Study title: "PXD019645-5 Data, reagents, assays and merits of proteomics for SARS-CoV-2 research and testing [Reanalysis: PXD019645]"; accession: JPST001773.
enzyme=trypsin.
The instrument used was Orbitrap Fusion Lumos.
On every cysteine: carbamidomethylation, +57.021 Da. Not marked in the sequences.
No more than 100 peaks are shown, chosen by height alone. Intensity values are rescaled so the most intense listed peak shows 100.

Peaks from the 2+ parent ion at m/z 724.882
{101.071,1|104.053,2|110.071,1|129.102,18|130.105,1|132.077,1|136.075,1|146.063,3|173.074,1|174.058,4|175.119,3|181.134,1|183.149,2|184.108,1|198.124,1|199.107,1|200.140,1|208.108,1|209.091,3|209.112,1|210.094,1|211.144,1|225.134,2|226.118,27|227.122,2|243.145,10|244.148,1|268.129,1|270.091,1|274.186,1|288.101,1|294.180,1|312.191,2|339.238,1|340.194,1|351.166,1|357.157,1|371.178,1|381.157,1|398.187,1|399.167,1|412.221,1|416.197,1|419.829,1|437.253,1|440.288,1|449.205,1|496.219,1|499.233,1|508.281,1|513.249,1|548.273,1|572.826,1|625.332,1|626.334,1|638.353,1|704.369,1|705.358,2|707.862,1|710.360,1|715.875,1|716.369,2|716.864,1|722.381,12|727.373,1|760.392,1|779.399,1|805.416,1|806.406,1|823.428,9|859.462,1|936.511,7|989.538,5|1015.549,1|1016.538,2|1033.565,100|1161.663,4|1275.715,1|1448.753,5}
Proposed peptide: [Acetyl]-MNKPITPSTYVR
ID confidence: near certain
Modified residues: acetylation on the N-terminus
Bond coverage: 10 of 11
Residues whose order the peaks leave open: S8-T9
Peak identities:
175.12,y1+
274.19,y2+
437.25,y3+
625.33,y5+
722.38,y6+
823.43,y7+
412.22,y7++
936.51,y8+
1033.57,y9+
1161.66,y10+
1275.72,y11+
638.35,y11++
174.06,b1+
288.10,b2+
416.20,b3+
513.25,b4+
626.33,b5+
727.37,b6+
704.37,y6-H2O+
705.36,y6-NH3+
805.42,y7-H2O+
1015.55,y9-H2O+
1016.54,y9-NH3+
508.28,y9-H2O++
572.83,y10-NH3++
270.09,b2-H2O+
398.19,b3-H2O+
399.17,b3-NH3+
496.22,b4-NH3+
146.06,a1+
715.88,parent-H2O++
716.37,parent-NH3++
1448.75,parent+
183.15,int(PI-CO)
199.11,int(TP)
211.14,int(PI)
243.15,int(NK)
294.18,int(PIT-H2O)
312.19,int(PIT)
339.24,int(KPI)
440.29,int(KPIT)
449.21,int(PSTY)
548.27,int(PSTYV)
104.05,imm. M
136.08,imm. Y
244.15,int(NK) iso1